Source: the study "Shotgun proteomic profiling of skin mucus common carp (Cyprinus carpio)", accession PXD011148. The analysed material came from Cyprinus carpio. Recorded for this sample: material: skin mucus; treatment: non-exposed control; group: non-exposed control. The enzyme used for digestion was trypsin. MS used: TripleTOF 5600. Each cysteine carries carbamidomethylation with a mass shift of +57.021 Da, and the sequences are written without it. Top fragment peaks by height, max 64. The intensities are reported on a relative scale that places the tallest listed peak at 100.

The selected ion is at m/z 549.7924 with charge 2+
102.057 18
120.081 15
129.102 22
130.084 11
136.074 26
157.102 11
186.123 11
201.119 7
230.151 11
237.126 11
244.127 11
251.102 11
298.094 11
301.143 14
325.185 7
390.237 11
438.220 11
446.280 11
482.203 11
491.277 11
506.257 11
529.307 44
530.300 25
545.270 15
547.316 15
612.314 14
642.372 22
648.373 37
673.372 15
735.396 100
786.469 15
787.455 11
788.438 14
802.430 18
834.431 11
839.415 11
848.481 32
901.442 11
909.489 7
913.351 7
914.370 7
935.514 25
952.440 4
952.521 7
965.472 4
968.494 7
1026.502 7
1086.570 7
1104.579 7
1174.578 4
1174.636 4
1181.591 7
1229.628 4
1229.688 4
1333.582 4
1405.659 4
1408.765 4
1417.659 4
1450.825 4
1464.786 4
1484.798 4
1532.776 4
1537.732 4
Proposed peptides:
1. YSISTTLSAR	99%
Theoretical neutral mass: 1097.5717 Da; Matched intensity: 39%; Residues whose order the peaks leave open: T6-R10
Matched peaks:
735.40 y7
529.31 y5-H2O
648.37 y6
848.48 y8
136.07 imm. Y
935.51 y9
530.30 y5-NH3
547.32 y5
251.10 b2